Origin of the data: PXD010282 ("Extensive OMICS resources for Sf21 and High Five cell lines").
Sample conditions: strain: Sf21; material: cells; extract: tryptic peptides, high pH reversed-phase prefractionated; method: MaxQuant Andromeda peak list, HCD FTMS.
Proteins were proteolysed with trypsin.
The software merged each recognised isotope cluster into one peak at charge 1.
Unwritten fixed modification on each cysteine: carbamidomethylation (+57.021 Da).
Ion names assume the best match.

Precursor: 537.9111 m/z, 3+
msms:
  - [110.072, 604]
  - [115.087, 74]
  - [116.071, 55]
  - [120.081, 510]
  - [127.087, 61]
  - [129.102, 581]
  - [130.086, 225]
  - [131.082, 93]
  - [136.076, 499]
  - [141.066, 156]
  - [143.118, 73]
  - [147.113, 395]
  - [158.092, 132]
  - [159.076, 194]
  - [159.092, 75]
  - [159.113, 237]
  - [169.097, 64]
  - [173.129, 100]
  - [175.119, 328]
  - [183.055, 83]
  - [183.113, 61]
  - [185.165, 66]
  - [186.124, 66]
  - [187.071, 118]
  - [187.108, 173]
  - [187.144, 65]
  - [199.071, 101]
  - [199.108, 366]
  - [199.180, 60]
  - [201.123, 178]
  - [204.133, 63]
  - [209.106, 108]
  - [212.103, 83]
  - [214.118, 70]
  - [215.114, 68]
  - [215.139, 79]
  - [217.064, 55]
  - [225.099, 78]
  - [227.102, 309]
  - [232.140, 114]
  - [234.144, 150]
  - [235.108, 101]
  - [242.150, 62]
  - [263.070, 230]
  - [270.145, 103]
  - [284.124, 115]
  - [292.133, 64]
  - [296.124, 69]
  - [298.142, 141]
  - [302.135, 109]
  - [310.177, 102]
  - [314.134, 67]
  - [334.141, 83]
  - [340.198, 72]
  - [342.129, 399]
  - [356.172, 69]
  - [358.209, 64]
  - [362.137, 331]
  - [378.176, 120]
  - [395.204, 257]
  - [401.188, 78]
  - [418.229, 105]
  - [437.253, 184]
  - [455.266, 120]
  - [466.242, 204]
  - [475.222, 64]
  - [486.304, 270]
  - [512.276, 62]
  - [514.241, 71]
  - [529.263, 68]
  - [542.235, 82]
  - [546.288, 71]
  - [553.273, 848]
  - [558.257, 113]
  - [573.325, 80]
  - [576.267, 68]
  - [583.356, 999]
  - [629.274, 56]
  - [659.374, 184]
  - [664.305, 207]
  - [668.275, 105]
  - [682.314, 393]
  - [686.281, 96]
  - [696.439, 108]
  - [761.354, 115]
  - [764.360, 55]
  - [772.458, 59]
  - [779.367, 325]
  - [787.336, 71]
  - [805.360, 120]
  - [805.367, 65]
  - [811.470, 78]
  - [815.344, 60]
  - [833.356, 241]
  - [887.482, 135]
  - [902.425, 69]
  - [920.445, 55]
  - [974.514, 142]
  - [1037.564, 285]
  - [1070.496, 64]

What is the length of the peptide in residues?
It contains 15 residues.

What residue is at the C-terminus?
It is arginine (R).

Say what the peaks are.
553.273 is y5 | 110.072 is H immonium | 120.081 is F immonium | 136.076 is Y immonium | 682.314 is y6 | 175.119 is y1 | 779.367 is y7 | 395.204 is y3 | 833.356 is b8 | 664.305 is y6-H2O | 466.242 is y4 | 159.076 is a2 | 158.092 is y1-NH3 | 805.360 is a8 | 378.176 is y3-NH3 | 187.071 is b2 | 761.354 is y7-H2O | 232.140 is y2 | 668.275 is b7-H2O | 686.281 is b7 | 334.141 is b3 | 542.235 is b5 | 514.241 is a5 | 356.172 is internal FAH | 296.124 is internal PES-H2O | 215.114 is y2-NH3 | 314.134 is internal PES | 1070.496 is y10 | 815.344 is b8-H2O | 629.274 is b6

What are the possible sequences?
* GEFAHSGFPESAYGR (confidence 0.99)

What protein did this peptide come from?
DNA mismatch repair protein (LOC118281706, A0A9R0DKA6, Spodoptera frugiperda), residues 260 to 274 (not unique: other genes encoding it, 2).

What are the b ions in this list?
b2, b3, b5, b6, b7 and b8.

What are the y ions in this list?
y1, y2, y3, y4, y5, y6, y7 and y10.